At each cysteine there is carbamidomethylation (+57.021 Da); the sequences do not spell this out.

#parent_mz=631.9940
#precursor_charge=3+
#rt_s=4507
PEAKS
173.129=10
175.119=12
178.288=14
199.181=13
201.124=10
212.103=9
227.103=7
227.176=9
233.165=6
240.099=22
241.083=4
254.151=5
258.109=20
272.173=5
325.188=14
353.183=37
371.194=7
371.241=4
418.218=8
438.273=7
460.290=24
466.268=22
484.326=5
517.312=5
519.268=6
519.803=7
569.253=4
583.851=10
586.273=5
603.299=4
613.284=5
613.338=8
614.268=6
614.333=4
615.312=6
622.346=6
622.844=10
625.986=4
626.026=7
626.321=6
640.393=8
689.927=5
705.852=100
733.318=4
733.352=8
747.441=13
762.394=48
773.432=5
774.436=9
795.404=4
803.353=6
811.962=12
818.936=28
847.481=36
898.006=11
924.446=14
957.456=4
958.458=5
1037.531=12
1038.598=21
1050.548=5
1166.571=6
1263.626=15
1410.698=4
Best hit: unidentified

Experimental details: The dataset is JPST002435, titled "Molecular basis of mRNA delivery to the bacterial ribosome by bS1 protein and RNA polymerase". Taxon: Escherichia coli. Experimental condition: fraction: peptide SEC fraction 10. The enzyme used for digestion was trypsin. Acquisition: HCD on Orbitrap Fusion Lumos.